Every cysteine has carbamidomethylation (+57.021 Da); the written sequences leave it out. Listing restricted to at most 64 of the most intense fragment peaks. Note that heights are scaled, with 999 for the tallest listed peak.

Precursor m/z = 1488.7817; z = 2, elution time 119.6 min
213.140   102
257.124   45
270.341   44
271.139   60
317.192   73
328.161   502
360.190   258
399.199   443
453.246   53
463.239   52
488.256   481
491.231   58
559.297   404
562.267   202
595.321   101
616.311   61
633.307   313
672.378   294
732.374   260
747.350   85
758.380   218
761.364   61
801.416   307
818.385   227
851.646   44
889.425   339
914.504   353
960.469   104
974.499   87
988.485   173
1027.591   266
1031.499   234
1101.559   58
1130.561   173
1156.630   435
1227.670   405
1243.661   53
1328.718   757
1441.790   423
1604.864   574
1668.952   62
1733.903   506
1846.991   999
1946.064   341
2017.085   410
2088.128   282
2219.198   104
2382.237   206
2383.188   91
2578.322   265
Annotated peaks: 257.124 is internal NAA, 271.139 is b3, 317.192 is y3, 328.161 is b4, 360.190 is internal PVY, 399.199 is b5, 488.256 is y5, 491.231 is internal PVYM, 559.297 is y6, 562.267 is internal PVYMA, 595.321 is b7, 633.307 is internal PVYMAA, 672.378 is y7, 758.380 is b8, 801.416 is y8, 889.425 is b9, 914.504 is y9, 960.469 is b10, 1027.591 is y10, 1031.499 is b11, 1101.559 is y21-NH3^2+, 1130.561 is b12, 1156.630 is y11, 1227.670 is y12, 1243.661 is b13, 1328.718 is y13, 1441.790 is y14, 1604.864 is y15, 1733.903 is y16, 1846.991 is y17, 1946.064 is y18, 2017.085 is y19, 2088.128 is y20, 2219.198 is y21, 2382.237 is y22, 2578.322 is y24
Ranked matches: {"[+43.0058]-VGAGAPVYMAAVLEYLTAEILELAGNAAR": "99%"}
Mods: carbamylation on the N-terminus; Chemical formula: C133H214N34O41S; Calculated mass: 2975.5426 Da; Error: +2.1 ppm; Cleavages seen: 22 of 28; Neutral mass: 2975.549 Da; Residues the ladder does not order: V1-A3, P6-V7, G25-N26, A27-R29

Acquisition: Origin (species): Homo sapiens. The digesting enzyme was trypsin. Precursor fragmentation: HCD.